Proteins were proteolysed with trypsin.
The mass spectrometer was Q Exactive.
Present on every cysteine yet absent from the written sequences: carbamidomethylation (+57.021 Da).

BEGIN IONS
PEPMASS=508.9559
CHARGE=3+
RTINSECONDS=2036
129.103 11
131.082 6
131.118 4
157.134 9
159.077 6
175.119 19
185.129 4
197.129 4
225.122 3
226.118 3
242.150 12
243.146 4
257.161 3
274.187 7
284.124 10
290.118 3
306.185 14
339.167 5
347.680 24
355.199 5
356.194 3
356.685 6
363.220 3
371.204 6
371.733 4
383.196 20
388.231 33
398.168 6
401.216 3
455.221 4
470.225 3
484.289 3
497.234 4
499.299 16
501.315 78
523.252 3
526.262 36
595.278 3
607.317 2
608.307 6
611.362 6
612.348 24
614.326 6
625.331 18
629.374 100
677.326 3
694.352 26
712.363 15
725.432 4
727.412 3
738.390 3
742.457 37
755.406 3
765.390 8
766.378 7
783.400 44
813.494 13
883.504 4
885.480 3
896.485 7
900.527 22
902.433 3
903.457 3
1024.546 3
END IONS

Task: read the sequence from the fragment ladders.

Precursor at m/z 508.9559 and 3+, hence neutral mass 1523.846 Da.

y ladder, read from the C-terminal end, beginning with water plus a proton (19.018):
y1 175.119: +156.101 = R
y2 274.187: +99.068 = V
y3 388.231: +114.044 = N
y4 501.315: +113.084 = L/I
y5 629.374: +128.059 = Q
y6 742.457: +113.083 = L/I
y7 813.494: +71.037 = A
y8 900.527: +87.033 = S
Gap between the last y ion and the whole peptide (MH+): 624.33 = residues not identified by this step

b-ion ladder, read starting at the N-terminus, from a single proton (1.007):
b2 243.146: +242.139 = a gap (could be E + L/I, or K + N, in either order)
b4 455.221: +212.075 = a gap (could be D + P, in either order)
b5 526.262: +71.041 = A
b6 625.331: +99.069 = V
b7 712.363: +87.032 = S
b8 783.400: +71.037 = A
b9 896.485: +113.085 = L/I
b10 1024.546: +128.061 = Q

Together the steps give [242.139 Da][212.075 Da]AVSALQLNVR, with each open stretch written as its mass. L stands for leucine or isoleucine, which have the same mass.

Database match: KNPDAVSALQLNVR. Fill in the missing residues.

242.139 Da is KN, whose residues add up to 242.138.
212.075 Da is PD, whose residues add up to 212.080.
Whole peptide: calculated 1523.842 Da, measured 1523.846.

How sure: high
Identified fragments:
131.082,int SA-CO
157.134,int AL-CO
159.077,int SA
175.119,y1+
185.129,int AL
226.118,b2-NH3+
242.150,int LQ
243.146,b2+
257.161,y2-NH3+
274.187,y2+
284.124,int PDA
347.680,b7-H2O++
356.194,int QLN
356.685,b7++
363.220,y6-NH3++
371.204,y3-NH3+
371.733,y6++
383.196,b8-H2O++
388.231,y3+
398.168,int NPDA
455.221,b4+
470.225,int PDAVS
484.289,y4-NH3+
501.315,y4+
526.262,b5+
607.317,b6-H2O+
608.307,b6-NH3+
612.348,y5-NH3+
625.331,b6+
629.374,y5+
694.352,b7-H2O+
712.363,b7+
725.432,y6-NH3+
742.457,y6+
755.406,a8+
765.390,b8-H2O+
766.378,b8-NH3+
783.400,b8+
813.494,y7+
883.504,y8-NH3+
896.485,b9+
900.527,y8+
1024.546,b10+